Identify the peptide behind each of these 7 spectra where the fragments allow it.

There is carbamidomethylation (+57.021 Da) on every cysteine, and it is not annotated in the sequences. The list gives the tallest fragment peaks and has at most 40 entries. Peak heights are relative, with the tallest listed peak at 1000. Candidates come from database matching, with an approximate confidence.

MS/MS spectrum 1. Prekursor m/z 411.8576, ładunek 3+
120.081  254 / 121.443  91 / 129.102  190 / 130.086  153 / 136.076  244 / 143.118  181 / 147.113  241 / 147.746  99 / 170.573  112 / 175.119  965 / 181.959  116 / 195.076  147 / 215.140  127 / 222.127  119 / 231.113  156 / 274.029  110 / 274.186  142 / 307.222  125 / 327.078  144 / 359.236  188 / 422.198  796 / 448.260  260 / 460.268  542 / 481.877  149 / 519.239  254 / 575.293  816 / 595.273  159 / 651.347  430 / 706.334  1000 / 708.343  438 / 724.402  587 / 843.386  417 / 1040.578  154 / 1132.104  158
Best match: LEM(ox)HMDWVR as its M+1 isotope (high, 99%)
Modified residues: oxidation on M3
Calculated mass: 1231.5478 Da
Bonds covered: 6 of 8
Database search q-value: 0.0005
Observed mass: 1232.551 Da (M+1 peak)
Peak labels: 175.12 y1, 215.14 a2, 222.13 y3-NH3(2+), 274.19 y2, 422.20 y6(2+), 460.27 y3, 575.29 y4, 706.33 y5, 843.39 y6

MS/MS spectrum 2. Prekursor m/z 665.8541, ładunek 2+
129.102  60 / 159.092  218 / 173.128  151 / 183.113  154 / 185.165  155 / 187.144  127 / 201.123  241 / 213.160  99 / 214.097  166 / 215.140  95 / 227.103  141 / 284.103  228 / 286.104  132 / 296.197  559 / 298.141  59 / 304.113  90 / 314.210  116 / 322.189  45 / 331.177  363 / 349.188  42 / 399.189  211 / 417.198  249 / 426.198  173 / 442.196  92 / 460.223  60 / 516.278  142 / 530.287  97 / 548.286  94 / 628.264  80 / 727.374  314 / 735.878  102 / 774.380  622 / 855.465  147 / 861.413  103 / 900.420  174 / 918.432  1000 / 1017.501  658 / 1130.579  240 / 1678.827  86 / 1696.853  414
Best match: VTIVGSPEAQW(ox)K (medium, 75%)
Observed mass: 1329.694 Da
Peak labels: 129.10 y1-H2O, 159.09 imm W, 173.13 a2, 183.11 b2-H2O, 185.17 int(IV-CO), 187.14 int(TI-CO), 201.12 b2, 213.16 int(IV), 215.14 int(TI), 227.10 int(PE), 296.20 b3-H2O, 298.14 int(PEA), 314.21 b3, 331.18 y2-H2O, 349.19 y2, 426.20 int(PEAQ), 460.22 y3-NH3, 548.29 y4, 774.38 y6, 861.41 y7, 900.42 y8-H2O, 918.43 y8, 1017.50 y9, 1130.58 y10

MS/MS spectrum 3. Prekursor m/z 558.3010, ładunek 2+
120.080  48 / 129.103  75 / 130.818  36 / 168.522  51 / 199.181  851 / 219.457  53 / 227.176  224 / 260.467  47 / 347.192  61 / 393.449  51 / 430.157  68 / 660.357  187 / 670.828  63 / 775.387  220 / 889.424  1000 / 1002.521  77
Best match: ILNN(deam)AEIAEK (low, 50%); LINN(deam)AEIAEK (low, 50%)
The sequence fits with Ile and with Leu.
Observed mass: 1114.587 Da
Peak labels for the leading candidate: 129.10 y1-H2O, 199.18 a2, 227.18 b2, 347.19 y3, 430.16 int(NN(deam)AE), 660.36 y6, 775.39 y7, 889.42 y8, 1002.52 y9

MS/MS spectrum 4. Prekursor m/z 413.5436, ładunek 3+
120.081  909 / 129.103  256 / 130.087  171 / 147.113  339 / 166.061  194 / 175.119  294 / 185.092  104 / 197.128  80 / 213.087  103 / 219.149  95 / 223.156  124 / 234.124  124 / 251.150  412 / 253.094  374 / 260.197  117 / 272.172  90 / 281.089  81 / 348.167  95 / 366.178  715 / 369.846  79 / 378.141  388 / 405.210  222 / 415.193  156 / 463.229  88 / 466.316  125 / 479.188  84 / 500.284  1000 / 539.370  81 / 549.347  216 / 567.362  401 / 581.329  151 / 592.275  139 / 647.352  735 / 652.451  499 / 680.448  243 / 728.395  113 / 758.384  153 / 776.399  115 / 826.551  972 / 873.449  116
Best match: IHDPEFLT(-h2o)ER (very low, 35%); IHDPEFLTE(-h2o)R (very low, 10%)
These differ only in where the modification sits.
Observed mass: 1237.609 Da
Peak labels for the leading candidate: 120.08 imm F, 175.12 y1, 185.09 int(DP-CO), 197.13 int(LT(-h2o)), 213.09 int(DP), 223.16 a2, 251.15 b2, 253.09 int(HD), 348.17 b3-H2O, 366.18 b3, 463.23 b4, 479.19 int(HDPE), 500.28 y4, 592.28 b5, 647.35 y5, 758.38 y6-H2O, 776.40 y6, 873.45 y7

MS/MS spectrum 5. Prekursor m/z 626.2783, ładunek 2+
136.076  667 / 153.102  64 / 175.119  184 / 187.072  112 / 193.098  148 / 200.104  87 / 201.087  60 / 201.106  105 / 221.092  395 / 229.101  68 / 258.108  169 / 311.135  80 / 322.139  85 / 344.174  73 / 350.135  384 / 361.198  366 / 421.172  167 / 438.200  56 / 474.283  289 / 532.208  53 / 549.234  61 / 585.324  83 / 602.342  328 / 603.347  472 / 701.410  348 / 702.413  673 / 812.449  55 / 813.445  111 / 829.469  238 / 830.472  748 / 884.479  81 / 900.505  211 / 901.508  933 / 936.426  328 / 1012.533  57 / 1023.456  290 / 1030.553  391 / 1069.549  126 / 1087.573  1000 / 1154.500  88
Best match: PMSPQEFMER (medium, 75%)
Observed mass: 1250.542 Da
Peak labels: 175.12 y1, 201.11 a2, 229.10 b2, 936.43 y7, 1023.46 y8, 1154.50 y9

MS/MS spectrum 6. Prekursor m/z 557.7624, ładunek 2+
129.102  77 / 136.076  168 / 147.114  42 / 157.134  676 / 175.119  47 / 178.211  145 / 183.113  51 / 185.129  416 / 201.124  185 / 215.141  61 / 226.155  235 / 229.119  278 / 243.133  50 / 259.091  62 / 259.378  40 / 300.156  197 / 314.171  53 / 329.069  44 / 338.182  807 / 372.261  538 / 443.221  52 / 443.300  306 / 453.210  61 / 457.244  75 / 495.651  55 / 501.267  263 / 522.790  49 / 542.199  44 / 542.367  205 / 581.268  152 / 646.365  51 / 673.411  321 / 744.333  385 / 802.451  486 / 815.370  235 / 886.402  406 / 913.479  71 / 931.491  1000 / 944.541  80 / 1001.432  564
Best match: IDAAYQN(deam)YR (high, 99%)
Modified residues: deamidation on N7
Calculated mass: 1113.5091 Da
Precursor error: +1.0 ppm
Bonds covered: 8 of 8
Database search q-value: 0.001
Protein's organism: Trichoplusia ni
Observed mass: 1113.510 Da
Peak labels: 136.08 imm Y, 175.12 y1, 201.12 a2, 229.12 b2, 300.16 b3, 338.18 y2, 453.21 y3, 581.27 y4, 744.33 y5, 815.37 y6, 886.40 y7, 1001.43 y8

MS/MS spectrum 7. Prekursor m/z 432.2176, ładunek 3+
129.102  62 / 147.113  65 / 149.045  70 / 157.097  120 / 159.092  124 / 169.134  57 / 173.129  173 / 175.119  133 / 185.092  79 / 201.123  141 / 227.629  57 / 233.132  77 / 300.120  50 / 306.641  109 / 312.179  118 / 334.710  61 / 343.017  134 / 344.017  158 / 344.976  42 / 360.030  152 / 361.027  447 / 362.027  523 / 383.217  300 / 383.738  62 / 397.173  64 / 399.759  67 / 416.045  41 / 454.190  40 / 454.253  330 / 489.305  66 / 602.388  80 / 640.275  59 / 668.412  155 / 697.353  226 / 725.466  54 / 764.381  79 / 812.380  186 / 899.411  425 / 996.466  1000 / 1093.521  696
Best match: LSPPSDGWAAHR as its M+1 isotope (high, 99%)
Modified residues: none
Calculated mass: 1292.6262 Da
Bonds covered: 9 of 11
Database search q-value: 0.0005
Protein's organism: Trichoplusia ni
Observed mass: 1293.631 Da (M+1 peak)
Peak labels: 157.10 int(SP-CO), 159.09 imm W, 173.13 a2, 175.12 y1, 185.09 int(SP), 201.12 b2, 227.63 y4(2+), 300.12 int(PSD), 312.18 y2, 383.22 y3, 397.17 int(PPSD), 454.19 int(PPSDG), 454.25 y4, 640.28 int(PPSDGW), 697.35 y6, 812.38 y7, 899.41 y8, 996.47 y9, 1093.52 y10

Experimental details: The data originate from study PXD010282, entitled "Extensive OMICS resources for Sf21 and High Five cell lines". The study's record names Spodoptera frugiperda and Trichoplusia ni. The sample was digested using trypsin. Fragment peaks have been charge-reduced to 1+ wherever their charge could be determined.